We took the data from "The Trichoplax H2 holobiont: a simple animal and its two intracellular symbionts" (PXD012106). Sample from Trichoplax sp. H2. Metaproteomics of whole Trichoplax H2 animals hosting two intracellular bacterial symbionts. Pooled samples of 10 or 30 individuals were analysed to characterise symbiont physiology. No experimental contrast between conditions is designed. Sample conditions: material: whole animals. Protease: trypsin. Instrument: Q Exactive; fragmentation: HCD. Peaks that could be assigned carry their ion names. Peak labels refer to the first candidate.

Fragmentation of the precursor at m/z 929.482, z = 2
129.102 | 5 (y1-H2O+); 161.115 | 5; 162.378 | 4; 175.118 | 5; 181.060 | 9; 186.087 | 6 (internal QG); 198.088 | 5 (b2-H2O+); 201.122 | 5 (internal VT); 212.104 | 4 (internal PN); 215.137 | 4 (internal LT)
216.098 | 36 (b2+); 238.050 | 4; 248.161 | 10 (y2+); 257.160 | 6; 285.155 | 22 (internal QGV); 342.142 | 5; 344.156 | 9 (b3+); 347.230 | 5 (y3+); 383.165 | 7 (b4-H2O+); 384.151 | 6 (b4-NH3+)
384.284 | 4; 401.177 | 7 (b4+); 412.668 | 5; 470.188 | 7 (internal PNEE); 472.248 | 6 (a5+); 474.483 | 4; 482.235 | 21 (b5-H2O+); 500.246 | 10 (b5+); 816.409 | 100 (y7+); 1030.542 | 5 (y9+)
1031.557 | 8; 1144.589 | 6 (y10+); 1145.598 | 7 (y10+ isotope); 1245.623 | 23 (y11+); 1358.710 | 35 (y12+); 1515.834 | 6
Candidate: SQQGVLTNTLPNEEVTK
Confidence: 99%
Elemental formula: C78H132N22O30
Intensity explained: 84%
Cleavages seen: 10 of 16
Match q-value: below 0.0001
From protein: Ciliary microtubule inner protein 2A-C-like domain-containing protein (TRIADDRAFT_53148, B3RNF6)
Protein positions: 48-64
Observed mass: 1856.949 Da
Residues the ladder does not order: S1-Q2, T9-L10, P11-E14, T16-K17